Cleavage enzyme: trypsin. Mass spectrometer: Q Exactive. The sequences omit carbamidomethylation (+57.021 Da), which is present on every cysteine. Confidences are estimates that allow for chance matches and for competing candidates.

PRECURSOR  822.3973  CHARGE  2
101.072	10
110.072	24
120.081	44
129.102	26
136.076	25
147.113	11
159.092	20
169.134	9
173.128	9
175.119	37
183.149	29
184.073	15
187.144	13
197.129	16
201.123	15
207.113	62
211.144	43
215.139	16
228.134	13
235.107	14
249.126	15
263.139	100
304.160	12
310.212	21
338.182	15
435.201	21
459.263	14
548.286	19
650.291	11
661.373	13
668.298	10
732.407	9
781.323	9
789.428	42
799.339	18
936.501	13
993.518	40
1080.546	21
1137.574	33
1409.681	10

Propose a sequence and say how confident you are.
SFGGGTGSGFGALLMER
Confidence: 99%

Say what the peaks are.
120.081 imm(F), 175.119 y(1), 207.113 a(2), 235.107 b(2), 304.160 y(2), 435.201 y(3), 548.286 y(4), 661.373 y(5), 732.407 y(6), 789.428 y(7), 936.501 y(8), 993.518 y(9), 1080.546 y(10), 1137.574 y(11), 1409.681 y(15)

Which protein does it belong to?
Tubulin alpha-B chain (tba-2, P38669), residues 140 to 156.